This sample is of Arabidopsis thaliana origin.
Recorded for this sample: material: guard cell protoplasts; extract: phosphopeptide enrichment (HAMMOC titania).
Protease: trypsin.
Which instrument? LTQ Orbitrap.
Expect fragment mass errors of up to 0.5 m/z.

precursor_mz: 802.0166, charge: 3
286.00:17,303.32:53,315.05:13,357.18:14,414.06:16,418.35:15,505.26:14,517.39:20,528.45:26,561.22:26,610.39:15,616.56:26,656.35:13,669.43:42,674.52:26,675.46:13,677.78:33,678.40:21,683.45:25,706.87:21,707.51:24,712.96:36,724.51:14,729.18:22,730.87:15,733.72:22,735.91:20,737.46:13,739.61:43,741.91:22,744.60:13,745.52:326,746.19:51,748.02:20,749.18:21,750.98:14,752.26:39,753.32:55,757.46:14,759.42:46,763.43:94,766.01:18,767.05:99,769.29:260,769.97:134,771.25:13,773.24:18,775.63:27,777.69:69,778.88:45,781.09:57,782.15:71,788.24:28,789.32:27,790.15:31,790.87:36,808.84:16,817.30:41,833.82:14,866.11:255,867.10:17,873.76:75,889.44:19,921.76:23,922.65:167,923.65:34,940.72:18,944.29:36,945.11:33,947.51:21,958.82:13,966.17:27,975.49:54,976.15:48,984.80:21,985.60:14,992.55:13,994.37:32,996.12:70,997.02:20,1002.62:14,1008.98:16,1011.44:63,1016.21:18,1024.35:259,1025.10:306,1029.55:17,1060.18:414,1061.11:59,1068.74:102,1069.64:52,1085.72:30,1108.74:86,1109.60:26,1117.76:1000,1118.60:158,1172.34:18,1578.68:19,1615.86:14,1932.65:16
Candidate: AVDAGM[Oxidation]LDYDS[Phospho]DDNPIVVDKR, 99%
Modified residues: oxidation on M6 and phosphorylation on S11
Elemental formula: C97H155N26O41PS
Mass error: -0.9 ppm
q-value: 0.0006
Measured neutral mass: 2403.028 Da
Identified fragments:
y(2) +KR: 303.32
y(4) +VD: 517.39
y(5) +V: 616.56
y(9)++: 528.45
y(11)++ +S[Phospho]D: 669.43
y(14)++ +DYD: 866.11
y(15)++ +L: 922.65
y(16)++ +M[Oxidation]: 996.12
y(17)++ +G: 1024.35
y(18)++ +A: 1060.18
y(19)++ +D: 1117.76
y(19)+++: 745.52
b(6): 561.22
b(17)++: 944.29
y(13)-H3PO4++: 759.42
y(15)-H3PO4++: 873.76
y(17)-H3PO4++: 975.49
y(19)-H3PO4++: 1068.74
y(19)-H2O++: 1108.74
precursor-H3PO4+++: 769.29